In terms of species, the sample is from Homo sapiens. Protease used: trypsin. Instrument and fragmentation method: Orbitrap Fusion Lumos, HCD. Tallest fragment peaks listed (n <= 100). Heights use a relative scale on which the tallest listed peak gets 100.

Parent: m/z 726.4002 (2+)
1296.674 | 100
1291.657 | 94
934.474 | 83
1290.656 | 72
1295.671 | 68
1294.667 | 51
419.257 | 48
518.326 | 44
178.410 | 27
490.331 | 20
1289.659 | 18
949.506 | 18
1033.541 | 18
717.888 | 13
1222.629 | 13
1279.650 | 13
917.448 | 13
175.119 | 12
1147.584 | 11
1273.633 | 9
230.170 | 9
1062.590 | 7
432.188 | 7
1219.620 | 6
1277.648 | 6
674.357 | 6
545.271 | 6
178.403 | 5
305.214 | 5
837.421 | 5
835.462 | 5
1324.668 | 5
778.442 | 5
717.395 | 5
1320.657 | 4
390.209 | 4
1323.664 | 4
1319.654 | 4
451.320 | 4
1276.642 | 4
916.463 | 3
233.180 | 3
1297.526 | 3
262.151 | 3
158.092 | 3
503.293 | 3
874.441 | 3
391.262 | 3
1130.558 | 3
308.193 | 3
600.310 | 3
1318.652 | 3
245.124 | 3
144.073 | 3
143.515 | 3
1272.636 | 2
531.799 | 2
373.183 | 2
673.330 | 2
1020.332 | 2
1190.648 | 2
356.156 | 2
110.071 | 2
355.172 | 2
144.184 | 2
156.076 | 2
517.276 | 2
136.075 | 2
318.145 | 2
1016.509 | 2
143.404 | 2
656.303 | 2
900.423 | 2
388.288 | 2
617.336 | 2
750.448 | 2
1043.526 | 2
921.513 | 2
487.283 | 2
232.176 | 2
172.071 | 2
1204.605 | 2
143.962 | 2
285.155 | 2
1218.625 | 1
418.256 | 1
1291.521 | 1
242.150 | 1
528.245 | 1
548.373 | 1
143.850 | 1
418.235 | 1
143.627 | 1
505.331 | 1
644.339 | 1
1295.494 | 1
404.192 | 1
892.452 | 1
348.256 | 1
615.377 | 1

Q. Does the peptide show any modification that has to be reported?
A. Affirmative: a TMTpro tag on the N-terminus.

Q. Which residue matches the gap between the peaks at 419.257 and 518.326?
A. The interval measures 99.069 and matches valine (V), residue mass 99.068.

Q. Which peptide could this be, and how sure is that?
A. [+304.2071]-NVPYGNIQSR (confidence 0.99)

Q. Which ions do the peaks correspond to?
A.
934.47: y8
419.26: b1
518.33: b2
490.33: a2
949.51: b6
1033.54: y9
717.89: prec-NH3++
917.45: y8-NH3
175.12: y1
1062.59: b7
432.19: internal-PYGN
674.36: y6
545.27: internal-PYGNI
305.21: cleaved tag
837.42: y7
835.46: b5
778.44: b4
717.40: prec-H2O++
390.21: y3
916.46: y8-H2O
262.15: y2
158.09: y1-NH3
503.29: y4
391.26: a1
600.31: y5-NH3
245.12: y2-NH3
373.18: y3-NH3
673.33: internal-PYGNIQ
1190.65: b8
517.28: y9++
136.08: Imm-Y
318.15: internal-PYG
1016.51: y9-NH3
617.34: y5
750.45: a4
921.51: a6
285.16: internal-GNI
615.38: b3

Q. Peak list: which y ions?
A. y1, y2, y3, y4, y5, y6, y7, y8 and y9.